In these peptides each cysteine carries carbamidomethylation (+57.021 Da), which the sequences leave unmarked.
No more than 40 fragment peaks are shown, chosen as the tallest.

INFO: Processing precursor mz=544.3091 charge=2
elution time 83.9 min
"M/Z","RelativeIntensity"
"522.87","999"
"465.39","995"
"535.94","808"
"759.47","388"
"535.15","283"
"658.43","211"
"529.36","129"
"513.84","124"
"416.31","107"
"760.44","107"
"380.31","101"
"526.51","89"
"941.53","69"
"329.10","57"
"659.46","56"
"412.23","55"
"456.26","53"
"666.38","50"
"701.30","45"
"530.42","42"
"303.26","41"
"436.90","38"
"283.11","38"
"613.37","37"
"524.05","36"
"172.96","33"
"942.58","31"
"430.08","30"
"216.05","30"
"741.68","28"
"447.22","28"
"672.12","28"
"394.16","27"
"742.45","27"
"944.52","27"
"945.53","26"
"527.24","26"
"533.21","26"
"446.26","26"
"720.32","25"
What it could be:
  (carb)-DGLTEILRK: 85%
Chemical formula: C46H82N14O16
Theoretical neutral mass: 1086.6033 Da
Precursor error: +0.3 ppm
Backbone bonds with an ion: 8 of 8
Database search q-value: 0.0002
From protein: Uncharacterized protein YloU (yloU, O34318)
Position in protein: 44-52
Neutral mass: 1086.604 Da
Order not fixed by the main ion series: none
Fragment annotation:
303.26  y2
416.31  y3
529.36  y4
658.43  y5
759.47  y6
380.31  y6++
436.90  y7++
465.39  y8++
216.05  b2
329.10  b3
430.08  b4
941.53  b8
412.23  b4-H2O
535.15  p-H2O++
530.42  y4 iso1
659.46  y5 iso1
760.44  y6 iso1
942.58  b8 iso1

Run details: Origin (species): Bacillus subtilis subsp. subtilis str. 168. Proteins were digested with trypsin. For these spectra the fragmentation method was CID. Fragment masses are of low resolution, good to about 0.5 m/z.